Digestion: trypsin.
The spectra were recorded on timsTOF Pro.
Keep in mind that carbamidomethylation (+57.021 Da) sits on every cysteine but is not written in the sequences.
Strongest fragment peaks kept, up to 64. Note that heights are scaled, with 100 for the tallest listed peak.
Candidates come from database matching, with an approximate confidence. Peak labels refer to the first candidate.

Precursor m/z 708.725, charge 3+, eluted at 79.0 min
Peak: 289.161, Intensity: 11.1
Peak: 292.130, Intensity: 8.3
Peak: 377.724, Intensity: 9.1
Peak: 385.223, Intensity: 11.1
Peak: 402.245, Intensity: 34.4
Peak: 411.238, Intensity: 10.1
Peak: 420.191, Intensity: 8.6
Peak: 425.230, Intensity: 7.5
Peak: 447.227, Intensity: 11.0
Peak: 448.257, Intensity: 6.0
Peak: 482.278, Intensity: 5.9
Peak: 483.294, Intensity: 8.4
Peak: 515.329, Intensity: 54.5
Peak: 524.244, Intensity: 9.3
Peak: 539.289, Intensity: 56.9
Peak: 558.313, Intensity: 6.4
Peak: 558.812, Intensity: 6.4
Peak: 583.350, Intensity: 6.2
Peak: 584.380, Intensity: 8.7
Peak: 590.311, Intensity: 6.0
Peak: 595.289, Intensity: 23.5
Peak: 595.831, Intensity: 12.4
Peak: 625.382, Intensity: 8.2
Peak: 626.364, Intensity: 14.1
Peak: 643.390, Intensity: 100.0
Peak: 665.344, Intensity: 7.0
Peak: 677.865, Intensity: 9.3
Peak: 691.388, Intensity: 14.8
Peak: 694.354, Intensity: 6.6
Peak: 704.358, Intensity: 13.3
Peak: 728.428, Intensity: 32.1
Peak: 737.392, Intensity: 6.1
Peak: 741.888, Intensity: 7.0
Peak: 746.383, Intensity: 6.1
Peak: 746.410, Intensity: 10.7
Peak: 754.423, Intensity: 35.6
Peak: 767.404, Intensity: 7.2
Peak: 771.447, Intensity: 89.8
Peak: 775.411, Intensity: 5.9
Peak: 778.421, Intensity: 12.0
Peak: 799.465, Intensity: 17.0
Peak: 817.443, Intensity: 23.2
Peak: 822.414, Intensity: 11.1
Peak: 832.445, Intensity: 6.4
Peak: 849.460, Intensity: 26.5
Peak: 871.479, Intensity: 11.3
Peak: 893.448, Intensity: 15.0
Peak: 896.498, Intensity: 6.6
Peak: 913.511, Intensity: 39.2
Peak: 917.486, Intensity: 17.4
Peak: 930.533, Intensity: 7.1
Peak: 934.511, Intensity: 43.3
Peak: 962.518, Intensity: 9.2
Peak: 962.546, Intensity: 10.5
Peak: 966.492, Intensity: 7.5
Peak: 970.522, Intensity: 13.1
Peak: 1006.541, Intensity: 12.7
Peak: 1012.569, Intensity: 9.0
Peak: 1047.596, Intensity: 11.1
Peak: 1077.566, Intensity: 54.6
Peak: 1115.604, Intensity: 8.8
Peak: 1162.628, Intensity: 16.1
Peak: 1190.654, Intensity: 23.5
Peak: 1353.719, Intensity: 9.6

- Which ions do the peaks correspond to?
  y2: 289.161
y3: 402.245
y4: 515.329
y5: 643.390
y6: 771.447
y7: 934.511
y8: 1047.596
y9: 1162.628
y17++: 970.522
b5: 483.294
b7: 691.388
b8: 778.421
b9: 849.460
b9++: 425.230
b10: 962.546
b11: 1077.566
b11++: 539.289
b12: 1190.654
b12++: 595.831
b13: 1353.719
y3-NH3: 385.223
y5-NH3: 626.364
y6-NH3: 754.423
y7-NH3: 917.486
int YQ: 292.130
int YQQ: 420.191

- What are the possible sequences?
  LAAQVAHSAIDLYQQILNR, 0.99